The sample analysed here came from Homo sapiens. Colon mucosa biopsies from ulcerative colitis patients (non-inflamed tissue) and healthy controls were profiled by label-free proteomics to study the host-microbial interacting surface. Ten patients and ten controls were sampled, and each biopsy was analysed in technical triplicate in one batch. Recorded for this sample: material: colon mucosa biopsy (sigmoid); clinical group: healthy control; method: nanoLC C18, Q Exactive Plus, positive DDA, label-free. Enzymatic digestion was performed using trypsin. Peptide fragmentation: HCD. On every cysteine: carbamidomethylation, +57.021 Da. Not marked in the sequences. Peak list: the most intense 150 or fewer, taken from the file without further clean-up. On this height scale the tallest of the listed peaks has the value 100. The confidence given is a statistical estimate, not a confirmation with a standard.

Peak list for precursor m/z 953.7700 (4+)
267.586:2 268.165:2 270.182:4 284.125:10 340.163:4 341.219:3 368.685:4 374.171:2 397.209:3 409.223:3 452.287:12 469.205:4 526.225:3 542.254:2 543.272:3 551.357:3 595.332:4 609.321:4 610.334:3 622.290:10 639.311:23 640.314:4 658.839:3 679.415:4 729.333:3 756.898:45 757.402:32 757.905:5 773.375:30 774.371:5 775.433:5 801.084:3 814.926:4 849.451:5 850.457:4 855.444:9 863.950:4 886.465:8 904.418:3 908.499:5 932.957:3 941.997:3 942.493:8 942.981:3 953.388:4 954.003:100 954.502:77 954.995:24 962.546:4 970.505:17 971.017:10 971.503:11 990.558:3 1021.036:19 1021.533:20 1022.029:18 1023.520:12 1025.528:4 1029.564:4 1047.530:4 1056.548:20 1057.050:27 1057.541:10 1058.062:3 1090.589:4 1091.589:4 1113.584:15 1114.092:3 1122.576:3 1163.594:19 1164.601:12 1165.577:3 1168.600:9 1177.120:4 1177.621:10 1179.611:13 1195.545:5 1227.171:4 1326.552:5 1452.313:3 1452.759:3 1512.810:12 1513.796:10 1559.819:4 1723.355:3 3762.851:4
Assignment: GLVPQNEGLPLLQVQLATGGVVDPVHGVHLPQAAACR with an M+1 precursor
Certainty: 0.55
Other contenders: GLVPQN(+0.98)EGLPLLQVQLATGGVVDPVHGVHLPQAAACR, probability 0.15; GLVPQNEGLPLLQVQ(+0.98)LATGGVVDPVHGVHLPQAAACR, probability 0.10; GLVPQNEGLPLLQ(+0.98)VQLATGGVVDPVHGVHLPQAAACR, probability 0.05
Source protein: Epiplakin (EPPK1, P58107); Protein positions: 1345-1381; Protein's organism: Homo sapiens; Measured neutral mass: 3811.051 Da (M+1 peak)
Fragment ions (best match): [(773.375, "y7"), (886.465, "y8"), (1023.520, "y9"), (1122.576, "y10"), (1179.611, "y11"), (658.839, "y12^2+"), (1512.810, "y14"), (756.898, "y14^2+"), (543.272, "y15^3+"), (863.950, "y16^2+"), (609.321, "y17^3+"), (941.997, "y18^2+"), (970.505, "y19^2+"), (1021.036, "y20^2+"), (1056.548, "y21^2+"), (1177.120, "y23^2+"), (1452.313, "y28^2+"), (270.182, "b3"), (908.499, "b9"), (855.444, "y16-NH3^2+"), (1047.530, "y21-H2O^2+"), (1168.600, "y23-NH3^2+"), (268.165, "int(GLP)"), (340.163, "int(PQN)"), (341.219, "int(LQV)"), (397.209, "int(EGLP)"), (452.287, "int(PLLQ)"), (469.205, "int(PQNE)"), (526.225, "int(PQNEG)"), (551.357, "int(PLLQV)"), (639.311, "int(PQNEGL)"), (679.415, "int(PLLQVQ)"), (640.314, "int(PQNEGL) iso1"), (757.402, "y14^2+ iso1"), (757.905, "y14^2+ iso2"), (774.371, "y7 iso1"), (942.493, "y18^2+ iso1"), (1021.533, "y20^2+ iso1"), (1022.029, "y20^2+ iso2"), (1057.050, "y21^2+ iso1"), (1177.621, "y23^2+ iso1")]